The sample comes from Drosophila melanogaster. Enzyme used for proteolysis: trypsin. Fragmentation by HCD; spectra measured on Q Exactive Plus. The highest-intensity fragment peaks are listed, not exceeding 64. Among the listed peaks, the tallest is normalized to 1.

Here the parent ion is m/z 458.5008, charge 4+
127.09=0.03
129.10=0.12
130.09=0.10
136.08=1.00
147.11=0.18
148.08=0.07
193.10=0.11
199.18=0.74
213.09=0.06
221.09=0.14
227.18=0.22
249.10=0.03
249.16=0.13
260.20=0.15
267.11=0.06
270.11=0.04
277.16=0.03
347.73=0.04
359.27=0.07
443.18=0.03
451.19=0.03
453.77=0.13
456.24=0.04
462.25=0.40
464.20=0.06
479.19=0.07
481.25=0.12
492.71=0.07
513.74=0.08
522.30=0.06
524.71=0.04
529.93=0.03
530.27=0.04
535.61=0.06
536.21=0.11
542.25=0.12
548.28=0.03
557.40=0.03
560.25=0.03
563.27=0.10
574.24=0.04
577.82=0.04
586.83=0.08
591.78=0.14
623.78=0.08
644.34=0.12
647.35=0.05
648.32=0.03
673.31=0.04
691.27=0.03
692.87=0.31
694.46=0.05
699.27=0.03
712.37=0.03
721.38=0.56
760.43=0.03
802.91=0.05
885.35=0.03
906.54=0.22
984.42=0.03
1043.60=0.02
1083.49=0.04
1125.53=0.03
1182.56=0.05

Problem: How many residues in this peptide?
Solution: Number of residues: 16.

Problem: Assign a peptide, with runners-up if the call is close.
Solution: LLYGPDEHPDHVVVIK
Certainty: near certain, 99%

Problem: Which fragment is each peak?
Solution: 129.10 y1-H2O, 130.09 y1-NH3, 136.08 immonium Y, 147.11 y1, 193.10 YG-CO internal, 199.18 a2, 213.09 PD internal, 221.09 YG internal, 227.18 b2, 249.10 EH-H2O internal, 249.16 LY-CO internal, 260.20 y2, 267.11 EH internal, 270.11 GPD internal, 277.16 LY internal, 347.73 y6++, 359.27 y3, 453.77 y8++, 462.25 y12+++, 479.19 PDEH internal, 481.25 y13+++, 522.30 y9++, 535.61 y14+++, 548.28 PDHVV internal, 557.40 y5, 577.82 y10-H2O++, 586.83 y10++, 644.34 y11++, 647.35 PDHVVV internal, 691.27 PDEHPD internal, 692.87 y12++, 694.46 y6, 712.37 y13-H2O++, 721.38 y13++, 802.91 y14++, 906.54 y8, 1043.60 y9

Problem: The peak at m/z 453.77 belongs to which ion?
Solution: Peak m/z 453.77 -> y8++: the last 8 residues (PDHVVVIK), charge 2+.

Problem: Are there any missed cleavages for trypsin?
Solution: The peptide contains none.